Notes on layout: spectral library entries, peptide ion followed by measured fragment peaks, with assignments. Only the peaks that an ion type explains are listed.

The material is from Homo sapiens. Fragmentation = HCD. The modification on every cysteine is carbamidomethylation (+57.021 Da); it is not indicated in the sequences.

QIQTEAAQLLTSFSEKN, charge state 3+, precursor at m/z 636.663
• 101.072=46 <a1>
• 102.055=20 <imm E>
• 120.081=100 <imm F>
• 133.061=26 <y1>
• 214.154=29 <a2>
• 242.150=22 <b2>
• 261.157=56 <y2>
• 271.141=18 <internal AAQ>
• 353.182=23 <b3-NH3>
• 370.207=15 <b3>
• 390.200=15 <y3>
• 477.232=30 <y4>
• 582.286=22 <b5-H2O>
• 653.325=24 <b6-H2O>
• 654.314=21 <b6-NH3>
• 671.335=46 <b6>
• 711.327=22 <y6>
• 724.358=20 <b7-H2O>
• 742.372=21 <b7>
• 812.372=47 <y7>
• 852.419=28 <b8-H2O>
• 853.412=17 <b8-NH3>
• 870.424=19 <b8>
• 925.458=22 <y8>
Probability correct: 99%